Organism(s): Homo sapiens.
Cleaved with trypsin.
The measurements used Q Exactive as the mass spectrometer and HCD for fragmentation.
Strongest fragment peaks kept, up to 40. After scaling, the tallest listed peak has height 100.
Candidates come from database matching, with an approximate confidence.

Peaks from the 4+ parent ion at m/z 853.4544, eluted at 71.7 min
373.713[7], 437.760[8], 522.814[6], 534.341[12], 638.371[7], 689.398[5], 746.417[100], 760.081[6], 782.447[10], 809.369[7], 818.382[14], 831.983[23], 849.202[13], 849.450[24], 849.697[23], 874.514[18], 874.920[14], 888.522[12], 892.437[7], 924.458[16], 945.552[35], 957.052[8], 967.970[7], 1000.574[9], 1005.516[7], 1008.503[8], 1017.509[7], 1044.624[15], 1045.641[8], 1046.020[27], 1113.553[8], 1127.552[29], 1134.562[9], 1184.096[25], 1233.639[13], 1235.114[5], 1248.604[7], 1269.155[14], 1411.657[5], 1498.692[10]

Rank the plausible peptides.
NLYRDVMLENYSHLVSVGYLVAKPDVIFR (firm)

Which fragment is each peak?
373.713 -> y6++; 437.760 -> y7++; 522.814 -> y9++; 534.341 -> y4; 638.371 -> y17+++; 689.398 -> y12++; 746.417 -> y6; 782.447 -> y14++; 809.369 -> b13-H2O++; 818.382 -> b13++; 831.983 -> y15++; 849.202 -> precursor-NH3++++; 849.450 -> precursor-NH3++++ isotope; 849.697 -> precursor-NH3++++ 2nd isotope; 874.514 -> y7; 874.920 -> b14++; 888.522 -> y16++; 892.437 -> b7; 924.458 -> b15++; 945.552 -> y8; 957.052 -> y17++; 967.970 -> b16++; 1000.574 -> y18++; 1005.516 -> b8; 1008.503 -> b17-H2O++; 1017.509 -> b17++; 1044.624 -> y9; 1046.020 -> b18++; 1127.552 -> b19++; 1134.562 -> b9; 1184.096 -> b20++; 1233.639 -> b21++; 1248.604 -> b10; 1269.155 -> b22++; 1411.657 -> b11; 1498.692 -> b12